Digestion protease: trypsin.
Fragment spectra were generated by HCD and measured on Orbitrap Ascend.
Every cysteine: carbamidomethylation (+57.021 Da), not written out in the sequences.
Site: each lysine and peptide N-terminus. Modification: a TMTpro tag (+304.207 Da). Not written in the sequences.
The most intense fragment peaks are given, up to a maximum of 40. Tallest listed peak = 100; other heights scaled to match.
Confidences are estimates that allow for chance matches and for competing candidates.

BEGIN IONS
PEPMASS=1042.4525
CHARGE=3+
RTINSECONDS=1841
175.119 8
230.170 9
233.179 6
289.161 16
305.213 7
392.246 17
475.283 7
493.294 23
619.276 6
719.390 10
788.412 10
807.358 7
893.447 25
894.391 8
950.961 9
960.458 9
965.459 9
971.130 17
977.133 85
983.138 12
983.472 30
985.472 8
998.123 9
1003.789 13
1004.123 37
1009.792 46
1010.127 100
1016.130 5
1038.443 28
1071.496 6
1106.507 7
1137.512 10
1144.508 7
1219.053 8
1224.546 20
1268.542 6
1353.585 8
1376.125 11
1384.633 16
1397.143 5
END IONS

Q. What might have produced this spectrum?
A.
1. STPES[Phospho]GDS[Phospho]DKESVGSSSTSNEGGR (very strong, 99%)

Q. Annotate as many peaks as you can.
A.
m/z 175.119: y1
m/z 289.161: y3
m/z 305.213: whole tag
m/z 392.246: b1
m/z 475.283: b2-H2O
m/z 493.294: b2
m/z 619.276: y6
m/z 719.390: b4
m/z 788.412: b5-H3PO4
m/z 807.358: y8
m/z 893.447: y15++
m/z 894.391: y9
m/z 950.961: y16++
m/z 960.458: b7-H3PO4
m/z 985.472: y17-H3PO4++
m/z 1009.792: precursor-H3PO4+++
m/z 1010.127: precursor-H3PO4+++ 13C
m/z 1038.443: y11
m/z 1071.496: y19-H3PO4++
m/z 1137.512: y12
m/z 1224.546: y13
m/z 1353.585: y14

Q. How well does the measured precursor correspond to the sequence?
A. Theoretical m/z = 1042.4529, thus error = -0.4 ppm.

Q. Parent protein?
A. OTU domain-containing protein 7B (OTUD7B, Q6GQQ9), residues 460 to 483.